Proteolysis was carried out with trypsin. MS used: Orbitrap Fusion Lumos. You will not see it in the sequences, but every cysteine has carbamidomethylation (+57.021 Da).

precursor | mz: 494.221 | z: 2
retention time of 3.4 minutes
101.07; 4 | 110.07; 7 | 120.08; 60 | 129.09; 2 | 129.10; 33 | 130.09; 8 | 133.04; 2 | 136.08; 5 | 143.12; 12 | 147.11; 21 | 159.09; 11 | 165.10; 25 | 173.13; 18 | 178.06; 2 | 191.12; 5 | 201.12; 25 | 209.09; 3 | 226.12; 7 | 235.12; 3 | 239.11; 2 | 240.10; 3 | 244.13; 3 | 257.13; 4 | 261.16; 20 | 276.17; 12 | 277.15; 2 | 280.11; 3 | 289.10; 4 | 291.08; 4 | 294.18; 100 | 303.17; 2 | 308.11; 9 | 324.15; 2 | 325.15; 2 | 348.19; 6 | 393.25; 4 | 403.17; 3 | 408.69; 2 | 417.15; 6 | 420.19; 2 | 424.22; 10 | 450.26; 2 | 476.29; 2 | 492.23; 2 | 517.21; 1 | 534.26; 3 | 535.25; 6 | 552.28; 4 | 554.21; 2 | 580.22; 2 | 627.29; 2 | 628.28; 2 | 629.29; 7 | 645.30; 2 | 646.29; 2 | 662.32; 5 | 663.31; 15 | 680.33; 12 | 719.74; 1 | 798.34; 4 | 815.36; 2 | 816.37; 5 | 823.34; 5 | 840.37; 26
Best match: FCQQYNK
Assignment confidence: 99%
Matched intensity: 45% | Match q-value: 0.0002 | Residues whose order the peaks leave open: none
Fragment assignments: 101.07 = imm(Q), 120.08 = imm(F), 129.10 = y1-18, 130.09 = y1-17, 133.04 = imm(C(cam)), 136.08 = imm(Y), 147.11 = y1, 244.13 = y2-17, 261.16 = y2, 280.11 = a2, 308.11 = b2, 417.15 = int CQQ, 420.19 = int QQY, 424.22 = y3, 535.25 = y4-17, 552.28 = y4, 580.22 = int CQQY, 663.31 = y5-17, 680.33 = y5, 823.34 = y6-17, 840.37 = y6